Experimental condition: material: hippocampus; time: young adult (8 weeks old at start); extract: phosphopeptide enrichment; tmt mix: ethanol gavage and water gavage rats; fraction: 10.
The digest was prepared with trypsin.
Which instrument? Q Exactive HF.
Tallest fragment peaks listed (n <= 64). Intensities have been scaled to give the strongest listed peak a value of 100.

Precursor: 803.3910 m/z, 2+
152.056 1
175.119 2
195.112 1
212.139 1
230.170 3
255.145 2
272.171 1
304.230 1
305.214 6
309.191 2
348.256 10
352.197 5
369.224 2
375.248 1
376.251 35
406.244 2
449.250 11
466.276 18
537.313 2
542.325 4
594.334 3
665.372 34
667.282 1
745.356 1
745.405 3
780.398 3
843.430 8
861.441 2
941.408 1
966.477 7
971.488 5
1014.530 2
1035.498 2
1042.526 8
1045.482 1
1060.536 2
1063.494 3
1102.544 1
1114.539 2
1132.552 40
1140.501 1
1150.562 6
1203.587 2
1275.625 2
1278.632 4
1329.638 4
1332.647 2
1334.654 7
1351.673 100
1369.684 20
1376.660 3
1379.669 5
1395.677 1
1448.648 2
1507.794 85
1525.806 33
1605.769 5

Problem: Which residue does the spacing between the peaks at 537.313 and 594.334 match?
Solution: Gap: 57.021 | Match: glycine (G) | Residue mass: 57.021

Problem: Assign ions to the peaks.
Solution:
  175.119 y1+
  255.145 y2-NH3+
  272.171 y2+
  305.214 tag ion
  348.256 a1+
  352.197 y3-NH3+
  369.224 y3+
  376.251 b1+
  449.250 y4-NH3+
  466.276 y4+
  537.313 y5+
  542.325 b3-H3PO4+
  594.334 y6+
  665.372 y7+
  780.398 y8+
  843.430 b5-H3PO4+
  941.408 b5+
  966.477 y9+
  971.488 b7-H3PO4+
  1035.498 y10-H3PO4+
  1042.526 b8-H3PO4+
  1132.552 y11-H3PO4+
  1140.501 b8+
  1605.769 prec+

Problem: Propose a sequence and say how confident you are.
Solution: [TMTpro]-APS[Phospho]WDAGAPPPR
Estimated confidence: 0.99
Competing matches: none close

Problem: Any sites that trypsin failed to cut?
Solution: No missed cleavages.

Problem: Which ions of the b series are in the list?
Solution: b1, b5 and b8.